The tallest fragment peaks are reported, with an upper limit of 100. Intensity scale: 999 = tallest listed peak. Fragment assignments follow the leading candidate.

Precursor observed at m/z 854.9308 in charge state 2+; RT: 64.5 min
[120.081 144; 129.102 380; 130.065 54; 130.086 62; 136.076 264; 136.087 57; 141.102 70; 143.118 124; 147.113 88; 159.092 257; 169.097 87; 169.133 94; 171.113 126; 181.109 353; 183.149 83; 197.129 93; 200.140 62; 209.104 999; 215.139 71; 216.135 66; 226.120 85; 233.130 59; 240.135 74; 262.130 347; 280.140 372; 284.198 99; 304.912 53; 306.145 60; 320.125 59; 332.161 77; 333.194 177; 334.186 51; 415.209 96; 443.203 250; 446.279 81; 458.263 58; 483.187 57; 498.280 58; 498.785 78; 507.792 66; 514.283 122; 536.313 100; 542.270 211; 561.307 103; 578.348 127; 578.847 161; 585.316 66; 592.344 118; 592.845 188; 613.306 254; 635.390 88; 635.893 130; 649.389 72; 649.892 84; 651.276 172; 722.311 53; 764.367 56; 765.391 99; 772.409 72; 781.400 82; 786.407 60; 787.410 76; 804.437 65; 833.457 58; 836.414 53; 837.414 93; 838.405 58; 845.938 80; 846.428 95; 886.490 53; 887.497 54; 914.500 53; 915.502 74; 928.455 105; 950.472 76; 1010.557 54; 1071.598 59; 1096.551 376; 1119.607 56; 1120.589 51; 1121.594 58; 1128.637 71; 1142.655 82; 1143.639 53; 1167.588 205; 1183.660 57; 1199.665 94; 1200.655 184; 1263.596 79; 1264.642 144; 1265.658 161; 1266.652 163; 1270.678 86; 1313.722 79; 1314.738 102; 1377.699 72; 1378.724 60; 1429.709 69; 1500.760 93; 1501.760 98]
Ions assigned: 147.11 [y1 +K], 333.19 [y2 +W], 446.28 [y3 +L], 561.31 [y4 +D], 765.39 [y6 +GF], 928.46 [y7 +Y], 1096.55 [y9 +PA], 1167.59 [y10 +A], 1266.65 [y11 +V], 1429.71 [y12 +Y], 1500.76 [y13 +A], 786.41 [y14^2 +A], 209.10 [b2 +HA], 280.14 [b3 +A], 443.20 [b4 +Y], 542.27 [b5 +V], 613.31 [b6 +A], 781.40 [b8 +PA], 1263.60 [b12], 129.10 [y1-18], 130.09 [y1-17], 262.13 [b3-18], 181.11 [a2], 415.21 [a4], 585.32 [a6], 845.94 [precursor-18^2], 846.43 [precursor-17^2], 141.10 [int(AP-28)], 143.12 [int(VA-28)], 169.10 [int(AP)], 171.11 [int(VA)], 240.14 [int(APA)], 306.15 [int(AAY)], 320.13 [int(GFD)], 332.16 [int(PAY)], 483.19 [int(YGFD)], 651.28 [int(PAYGFD)], 120.08 [F immonium], 136.08 [Y immonium], 159.09 [W immonium], 1501.76 [y13 isotope]
Top hit: HAAYVAPAYGFDLWK [high]
Mods: none
Bonds covered: 12 of 14
Protein match: Uncharacterized protein (HERILL_LOCUS4050, A0A7R8UHV2)
Position in protein: 59-73
Taxon: Hermetia illucens

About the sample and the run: The biological material was derived from Hermetia illucens. Experimental condition: material: whole larvae; time: fifth-instar larvae, 24 h after challenge; treatment: untreated control; extract: 8 M urea lysate, ultrafiltration filtrate (peptides). Protease treatment was omitted before the peptides were measured. Tandem mass spectra were obtained on Q Exactive HF-X by means of HCD fragmentation.